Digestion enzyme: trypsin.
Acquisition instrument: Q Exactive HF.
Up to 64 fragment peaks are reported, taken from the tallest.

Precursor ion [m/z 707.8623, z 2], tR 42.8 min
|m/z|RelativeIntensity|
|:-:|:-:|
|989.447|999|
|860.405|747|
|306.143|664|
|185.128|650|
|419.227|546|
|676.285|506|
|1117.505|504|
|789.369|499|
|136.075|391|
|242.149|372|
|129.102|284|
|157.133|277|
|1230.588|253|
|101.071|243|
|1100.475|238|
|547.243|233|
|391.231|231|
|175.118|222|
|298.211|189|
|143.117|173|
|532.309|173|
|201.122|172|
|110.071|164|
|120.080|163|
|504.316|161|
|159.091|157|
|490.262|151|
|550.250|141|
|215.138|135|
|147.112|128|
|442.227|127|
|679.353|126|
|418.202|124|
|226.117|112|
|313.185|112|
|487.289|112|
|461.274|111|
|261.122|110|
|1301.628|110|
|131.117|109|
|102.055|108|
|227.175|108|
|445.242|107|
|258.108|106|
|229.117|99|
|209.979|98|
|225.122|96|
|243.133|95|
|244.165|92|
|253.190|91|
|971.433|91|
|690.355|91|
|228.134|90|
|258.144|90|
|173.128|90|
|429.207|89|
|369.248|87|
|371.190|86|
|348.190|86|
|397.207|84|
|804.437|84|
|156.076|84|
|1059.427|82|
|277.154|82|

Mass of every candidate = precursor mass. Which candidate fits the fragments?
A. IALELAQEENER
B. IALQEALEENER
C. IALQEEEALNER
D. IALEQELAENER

Answer: B
The number of matched b and y ions is 9 for A, 12 for B, 9 for C and 9 for D.

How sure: 99%
Matched peaks: imm Q 101.071 | imm E 102.055 | a2 157.133 | y1 175.118 | b2 185.128 | int. LE-CO 215.138 | int. LE-H2O 225.122 | int. LQ 242.149 | int. LE 243.133 | int. QE 258.108 | b3 298.211 | int. ALQ 313.185 | int. LQE 371.190 | y3 418.202 | int. ALQE 442.227 | y4 547.243 | y9-H2O^2+ 550.250 | y5 676.285 | y6 789.369 | y7 860.405 | y8-H2O 971.433 | y8 989.447 | y9-NH3 1100.475 | y9 1117.505 | y10 1230.588 | y11 1301.628